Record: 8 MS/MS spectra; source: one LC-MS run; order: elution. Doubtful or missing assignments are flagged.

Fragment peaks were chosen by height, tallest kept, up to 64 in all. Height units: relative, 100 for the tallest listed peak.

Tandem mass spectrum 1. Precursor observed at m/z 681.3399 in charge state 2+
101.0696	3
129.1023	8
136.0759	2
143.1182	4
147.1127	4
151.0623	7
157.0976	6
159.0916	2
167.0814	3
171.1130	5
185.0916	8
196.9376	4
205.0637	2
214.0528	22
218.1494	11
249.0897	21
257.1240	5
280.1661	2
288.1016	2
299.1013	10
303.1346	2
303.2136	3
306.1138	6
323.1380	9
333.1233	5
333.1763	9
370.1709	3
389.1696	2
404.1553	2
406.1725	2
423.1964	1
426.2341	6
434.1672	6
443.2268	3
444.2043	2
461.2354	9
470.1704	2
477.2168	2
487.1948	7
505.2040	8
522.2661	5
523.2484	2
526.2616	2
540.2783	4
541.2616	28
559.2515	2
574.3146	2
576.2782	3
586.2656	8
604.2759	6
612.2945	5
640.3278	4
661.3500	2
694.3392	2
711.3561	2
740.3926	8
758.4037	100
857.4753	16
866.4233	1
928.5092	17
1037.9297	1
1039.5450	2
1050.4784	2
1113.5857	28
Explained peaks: none made
Leading candidate: unknown

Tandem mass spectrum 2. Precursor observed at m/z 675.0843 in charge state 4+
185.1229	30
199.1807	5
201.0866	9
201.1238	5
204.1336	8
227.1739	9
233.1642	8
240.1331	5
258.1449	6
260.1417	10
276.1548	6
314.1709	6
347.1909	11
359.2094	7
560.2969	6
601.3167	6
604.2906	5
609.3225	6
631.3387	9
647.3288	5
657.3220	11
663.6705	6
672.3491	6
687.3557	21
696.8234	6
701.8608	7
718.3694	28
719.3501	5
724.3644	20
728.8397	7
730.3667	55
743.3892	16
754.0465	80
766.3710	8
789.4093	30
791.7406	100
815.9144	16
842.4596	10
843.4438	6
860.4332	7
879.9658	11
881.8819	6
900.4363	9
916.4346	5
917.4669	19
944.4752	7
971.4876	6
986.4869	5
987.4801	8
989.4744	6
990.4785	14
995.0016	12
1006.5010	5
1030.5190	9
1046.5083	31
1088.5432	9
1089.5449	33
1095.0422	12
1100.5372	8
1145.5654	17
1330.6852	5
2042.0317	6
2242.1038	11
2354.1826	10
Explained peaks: none made
Leading candidate: no confident match

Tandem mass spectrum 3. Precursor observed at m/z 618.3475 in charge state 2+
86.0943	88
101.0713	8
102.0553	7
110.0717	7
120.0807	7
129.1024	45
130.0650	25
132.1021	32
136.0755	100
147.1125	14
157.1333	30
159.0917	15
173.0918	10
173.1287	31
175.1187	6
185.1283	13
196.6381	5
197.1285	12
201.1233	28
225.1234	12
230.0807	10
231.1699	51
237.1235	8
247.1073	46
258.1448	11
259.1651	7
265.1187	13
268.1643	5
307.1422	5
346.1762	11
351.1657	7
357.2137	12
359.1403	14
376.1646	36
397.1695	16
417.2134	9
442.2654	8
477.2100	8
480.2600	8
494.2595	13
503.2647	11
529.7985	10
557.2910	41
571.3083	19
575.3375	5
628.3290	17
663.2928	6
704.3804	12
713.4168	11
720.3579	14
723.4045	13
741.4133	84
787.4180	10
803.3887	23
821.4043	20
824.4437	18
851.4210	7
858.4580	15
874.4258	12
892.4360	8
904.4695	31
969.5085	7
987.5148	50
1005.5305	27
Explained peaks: none made
Leading candidate: no peptide assigned

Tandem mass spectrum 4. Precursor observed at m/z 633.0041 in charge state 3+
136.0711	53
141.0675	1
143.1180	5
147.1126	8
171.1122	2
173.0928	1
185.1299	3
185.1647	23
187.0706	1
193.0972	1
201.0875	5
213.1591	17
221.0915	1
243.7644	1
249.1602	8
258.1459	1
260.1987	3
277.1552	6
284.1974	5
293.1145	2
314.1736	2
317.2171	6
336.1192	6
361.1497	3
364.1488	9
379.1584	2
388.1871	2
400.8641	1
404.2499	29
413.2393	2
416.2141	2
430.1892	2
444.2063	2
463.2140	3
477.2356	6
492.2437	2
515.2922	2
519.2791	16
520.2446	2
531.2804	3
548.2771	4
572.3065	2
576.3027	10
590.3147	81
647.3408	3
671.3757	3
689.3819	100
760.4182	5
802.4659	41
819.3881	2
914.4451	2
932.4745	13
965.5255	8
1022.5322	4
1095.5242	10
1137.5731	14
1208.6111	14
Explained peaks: none made
Leading candidate: unknown
Part of the spectrum fits: VLAEYLANGYLVADSGLK, charge 3, m/z 632.68; its peaks: y1+ (147.11); b2+ (213.16); y2+ (260.20); b3+ (284.20); y3+ (317.22); y4+ (404.25); b4+ (413.24); y5+ (519.28); b5+ (576.30); y6+ (590.31); b6+ (689.38); y8+ (802.47); y9+ (965.53)

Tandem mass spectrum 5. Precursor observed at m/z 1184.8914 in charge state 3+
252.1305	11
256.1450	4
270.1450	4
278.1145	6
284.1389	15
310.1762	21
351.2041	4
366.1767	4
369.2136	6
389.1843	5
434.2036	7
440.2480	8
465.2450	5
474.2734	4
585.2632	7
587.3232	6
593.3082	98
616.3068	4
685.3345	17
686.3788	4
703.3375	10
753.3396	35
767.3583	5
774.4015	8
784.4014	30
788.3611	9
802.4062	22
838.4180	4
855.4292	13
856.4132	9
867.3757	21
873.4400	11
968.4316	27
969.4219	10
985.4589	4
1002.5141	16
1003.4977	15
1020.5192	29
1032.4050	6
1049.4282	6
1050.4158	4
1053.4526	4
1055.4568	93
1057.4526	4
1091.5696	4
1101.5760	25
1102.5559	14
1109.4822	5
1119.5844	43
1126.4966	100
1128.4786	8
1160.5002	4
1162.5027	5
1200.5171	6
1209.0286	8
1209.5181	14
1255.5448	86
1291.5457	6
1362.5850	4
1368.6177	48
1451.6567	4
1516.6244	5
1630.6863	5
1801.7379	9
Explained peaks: none made
Leading candidate: none found

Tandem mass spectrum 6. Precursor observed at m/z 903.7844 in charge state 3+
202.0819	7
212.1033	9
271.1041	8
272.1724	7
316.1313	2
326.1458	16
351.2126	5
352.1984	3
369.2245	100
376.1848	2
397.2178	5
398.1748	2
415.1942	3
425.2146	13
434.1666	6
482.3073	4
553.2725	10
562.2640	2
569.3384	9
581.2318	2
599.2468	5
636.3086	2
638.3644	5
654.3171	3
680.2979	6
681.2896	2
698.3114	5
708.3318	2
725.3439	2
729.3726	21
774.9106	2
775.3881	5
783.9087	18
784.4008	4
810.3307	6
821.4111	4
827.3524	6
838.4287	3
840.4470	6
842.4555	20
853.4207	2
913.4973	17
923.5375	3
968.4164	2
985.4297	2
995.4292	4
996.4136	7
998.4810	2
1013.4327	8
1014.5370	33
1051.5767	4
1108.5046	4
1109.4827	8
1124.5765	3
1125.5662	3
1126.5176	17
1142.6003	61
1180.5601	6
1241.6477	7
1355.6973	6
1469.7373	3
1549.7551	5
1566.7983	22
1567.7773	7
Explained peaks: none made
Leading candidate: not identified

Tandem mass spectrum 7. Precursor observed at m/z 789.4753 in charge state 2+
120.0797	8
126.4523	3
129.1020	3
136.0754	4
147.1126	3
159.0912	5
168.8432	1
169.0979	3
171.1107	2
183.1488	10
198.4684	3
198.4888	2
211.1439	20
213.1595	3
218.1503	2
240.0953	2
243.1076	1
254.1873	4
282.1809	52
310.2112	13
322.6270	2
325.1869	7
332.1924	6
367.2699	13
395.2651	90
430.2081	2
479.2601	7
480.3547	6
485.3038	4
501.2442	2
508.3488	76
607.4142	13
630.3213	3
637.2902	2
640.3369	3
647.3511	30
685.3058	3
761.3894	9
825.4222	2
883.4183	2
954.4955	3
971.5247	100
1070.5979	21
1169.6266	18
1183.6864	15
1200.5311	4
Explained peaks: none made
Leading candidate: no reliable match

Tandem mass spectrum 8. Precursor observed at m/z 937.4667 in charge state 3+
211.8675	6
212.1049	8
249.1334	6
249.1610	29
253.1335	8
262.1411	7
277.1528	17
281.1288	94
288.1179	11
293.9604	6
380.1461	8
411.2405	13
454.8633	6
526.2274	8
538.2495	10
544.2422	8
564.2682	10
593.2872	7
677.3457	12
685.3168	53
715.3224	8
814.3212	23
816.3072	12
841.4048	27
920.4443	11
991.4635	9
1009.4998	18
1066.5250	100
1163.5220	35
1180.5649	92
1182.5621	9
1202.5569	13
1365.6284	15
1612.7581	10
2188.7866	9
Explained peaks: none made
Leading candidate: unassigned
Part of the spectrum fits: LYTDAINEAQTILWNGPAGVFEFDK, charge 3, m/z 938.13; its peaks: y2+ (262.14); b2+ (277.15); y4+ (538.25); b5+ (564.27); b6+ (677.35); y5+ (685.32); y7+ (841.40); y9+ (1009.50); y10+ (1066.53); y11+ (1180.56)

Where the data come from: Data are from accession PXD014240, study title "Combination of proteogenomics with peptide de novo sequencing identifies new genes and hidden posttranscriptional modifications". Species of origin: Sordaria macrospora. Sample details: strain: R19027 (wild type); genotype: wild type; genome: PRJNA391581; material: mycelium; time: 7 days; medium: BMM liquid medium; method: trypsin digestion, pH 8. The peptides come from proteins digested with trypsin.